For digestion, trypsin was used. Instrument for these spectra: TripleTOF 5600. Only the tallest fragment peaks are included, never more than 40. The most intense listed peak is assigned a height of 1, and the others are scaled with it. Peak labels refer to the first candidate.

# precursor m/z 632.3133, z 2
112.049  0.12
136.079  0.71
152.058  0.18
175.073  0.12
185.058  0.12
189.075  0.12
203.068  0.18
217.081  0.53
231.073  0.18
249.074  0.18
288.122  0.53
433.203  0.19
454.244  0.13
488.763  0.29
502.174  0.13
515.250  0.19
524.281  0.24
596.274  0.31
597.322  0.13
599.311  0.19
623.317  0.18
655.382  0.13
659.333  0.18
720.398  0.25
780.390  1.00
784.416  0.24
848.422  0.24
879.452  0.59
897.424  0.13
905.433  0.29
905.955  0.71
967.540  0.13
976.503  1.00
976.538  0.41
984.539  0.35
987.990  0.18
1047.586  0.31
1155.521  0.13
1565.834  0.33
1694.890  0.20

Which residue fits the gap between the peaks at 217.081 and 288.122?
The gap amounts to 71.041; the matching residue is alanine (A) at residue mass 71.037.

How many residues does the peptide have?
Peptide length = 12 residues.

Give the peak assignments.
217.081 = b2, 288.122 = b3, 433.203 = y4, 488.763 = y9^2, 524.281 = y10^2, 596.274 = y5, 623.317 = parent-H2O^2, 780.390 = y7, 879.452 = y8, 976.503 = y9

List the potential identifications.
TDAPVALYGNDK 99%

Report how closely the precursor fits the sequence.
Expected m/z 632.3144; deviation -1.8 ppm.

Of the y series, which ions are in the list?
y4, y5, y7, y8, y9 and y10.